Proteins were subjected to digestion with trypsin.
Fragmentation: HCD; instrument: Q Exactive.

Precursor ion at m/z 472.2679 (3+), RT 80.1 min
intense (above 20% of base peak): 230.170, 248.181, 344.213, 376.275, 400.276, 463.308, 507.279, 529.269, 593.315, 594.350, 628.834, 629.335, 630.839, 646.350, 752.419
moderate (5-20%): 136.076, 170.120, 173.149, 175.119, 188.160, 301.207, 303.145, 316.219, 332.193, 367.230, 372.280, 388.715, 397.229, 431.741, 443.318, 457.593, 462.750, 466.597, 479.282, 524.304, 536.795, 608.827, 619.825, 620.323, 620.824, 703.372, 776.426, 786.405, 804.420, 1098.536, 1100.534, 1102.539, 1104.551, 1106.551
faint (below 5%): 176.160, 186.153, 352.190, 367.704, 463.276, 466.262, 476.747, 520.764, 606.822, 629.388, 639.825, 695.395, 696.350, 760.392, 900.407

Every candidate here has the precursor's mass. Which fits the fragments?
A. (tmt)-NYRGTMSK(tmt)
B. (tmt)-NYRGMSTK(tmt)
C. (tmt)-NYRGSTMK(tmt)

(tmt)-NYRGTMSK(tmt), listed as A.

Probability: 0.99
Fragment assignments: y1 at 376.275, y2 at 463.308, y3 at 594.350, y4 at 695.395, y5 at 752.419, b1 at 344.213, b2 at 507.279, b3(2+) at 332.193, b6(2+) at 476.747, y5-H2O(2+) at 367.704, b3-NH3 at 646.350, b4-NH3 at 703.372, b4-NH3(2+) at 352.190, b5-NH3 at 804.420, a1 at 316.219, a2 at 479.282, precursor-H2O(3+) at 466.262, precursor-NH3(3+) at 466.597, imm(Y) at 136.076, cleaved tag at 230.170